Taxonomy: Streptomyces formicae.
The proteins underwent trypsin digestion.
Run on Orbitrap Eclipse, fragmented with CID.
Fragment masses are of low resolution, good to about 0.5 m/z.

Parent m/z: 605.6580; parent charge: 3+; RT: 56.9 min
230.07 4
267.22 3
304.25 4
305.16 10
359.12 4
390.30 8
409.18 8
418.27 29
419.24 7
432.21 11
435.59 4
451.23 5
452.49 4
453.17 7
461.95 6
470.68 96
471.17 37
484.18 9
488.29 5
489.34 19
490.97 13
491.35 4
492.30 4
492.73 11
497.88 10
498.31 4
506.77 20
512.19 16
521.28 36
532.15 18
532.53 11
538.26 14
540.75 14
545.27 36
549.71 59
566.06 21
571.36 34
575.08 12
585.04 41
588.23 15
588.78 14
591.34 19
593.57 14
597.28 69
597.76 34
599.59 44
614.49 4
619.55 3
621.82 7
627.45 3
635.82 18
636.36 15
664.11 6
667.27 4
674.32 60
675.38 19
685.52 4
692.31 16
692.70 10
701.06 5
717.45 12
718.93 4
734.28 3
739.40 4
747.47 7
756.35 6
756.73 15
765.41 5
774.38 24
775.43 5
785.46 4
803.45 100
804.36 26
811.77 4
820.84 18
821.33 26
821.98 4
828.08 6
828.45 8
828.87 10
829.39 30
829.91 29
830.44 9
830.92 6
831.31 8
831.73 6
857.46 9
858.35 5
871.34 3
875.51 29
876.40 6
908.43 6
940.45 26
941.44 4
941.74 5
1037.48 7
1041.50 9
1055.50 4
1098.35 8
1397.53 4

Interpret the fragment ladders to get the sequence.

The precursor's neutral mass is 1813.952 Da, given m/z 605.6580 and charge 3+.

Beginning at water plus a proton (19.018), read the y ions from the C-terminus:
y2 304.25: +285.23 = tentatively E + R, or V + W, order unknown
y3 432.21: +127.96 = Q
y4 545.27: +113.06 = L/I
y5 674.32: +129.05 = E
y6 803.45: +129.13 = E
y7 940.45: +137.00 = H
y8 1041.50: +101.05 = T
Final y -> MH+: 773.46 = a gap, not read here

Reading from the N-terminal end, the b series starts at a proton (1.007):
b1 418.27: +417.26 = L/I with the terminal +304.21
b2 489.34: +71.07 = A
b4 717.45: +228.11 = tentatively D + L/I, or E + V, or M + P, or N + N, order unknown
b5 774.38: +56.93 = G
b6 875.51: +101.13 = T

Result: [+304.2071]-LA(228.11 Da)GTHEELQ(285.23 Da), incomplete where a mass is shown. Read L as L or I.

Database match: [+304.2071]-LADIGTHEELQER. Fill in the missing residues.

DI weighs 228.111, for the gap of 228.11.
ER weighs 285.144, for the gap of 285.23.
The peptide's calculated mass is 1813.949 Da.

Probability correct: 99%
Peak annotations: 304.25 y2 | 390.30 a1 | 418.27 b1 | 419.24 b1 M+1 | 432.21 y3 | 470.68 y7++ | 489.34 b2 | 497.88 b7-H2O++ | 506.77 b7++ | 512.19 y8-H2O++ | 521.28 y8++ | 540.75 y9-H2O++ | 545.27 y4 | 549.71 y9++ | 571.36 b8++ | 597.28 y10-H2O++ | 599.59 precursor-H2O+++ | 635.82 b9++ | 674.32 y5 | 675.38 y5 M+1 | 692.31 b10++ | 717.45 b4 | 756.73 b11++ | 774.38 b5 | 775.43 b5 M+1 | 803.45 y6 | 804.36 y6 M+1 | 821.33 b12++ | 857.46 b6-H2O | 858.35 b6-H2O M+1 | 875.51 b6 | 876.40 b6 M+1 | 940.45 y7 | 941.44 y7 M+1 | 1041.50 y8